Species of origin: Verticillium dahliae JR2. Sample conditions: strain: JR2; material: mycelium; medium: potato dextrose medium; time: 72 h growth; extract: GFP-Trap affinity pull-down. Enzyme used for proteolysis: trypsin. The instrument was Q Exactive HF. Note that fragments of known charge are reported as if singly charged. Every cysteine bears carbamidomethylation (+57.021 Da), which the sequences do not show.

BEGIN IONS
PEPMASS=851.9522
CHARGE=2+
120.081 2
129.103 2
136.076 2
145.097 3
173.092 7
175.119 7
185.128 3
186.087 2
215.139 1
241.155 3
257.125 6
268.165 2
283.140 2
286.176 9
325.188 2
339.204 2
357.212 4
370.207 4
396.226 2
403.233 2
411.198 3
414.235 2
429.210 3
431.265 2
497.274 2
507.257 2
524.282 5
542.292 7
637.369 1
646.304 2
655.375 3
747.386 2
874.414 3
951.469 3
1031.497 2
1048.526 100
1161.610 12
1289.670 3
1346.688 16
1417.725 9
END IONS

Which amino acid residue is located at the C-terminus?
Residue: arginine (R).

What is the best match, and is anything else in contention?
TAIAGQIPGFCALIDR
Reliability: near certain

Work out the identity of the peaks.
y(9) (1048.526), y(12) (1346.688), y(10) (1161.610), b(3) (286.176), y(13) (1417.725), b(2) (173.092), b(6) (542.292), y(1) (175.119), int. AGQ (257.125), b(6)-H2O (524.282), int. IAGQ (370.207), b(4) (357.212), b(7) (655.375), a(2) (145.097), y(11) (1289.670), y(8) (951.469), int. AI (185.128), y(9)-NH3 (1031.497), y(6) (747.386), b(3)-H2O (268.165), int. PGFCAL (646.304), b(5) (414.235), int. GQ (186.087), Imm-F (120.081), b(4)-H2O (339.204), y(3) (403.233), b(5)-H2O (396.226), b(7)-H2O (637.369)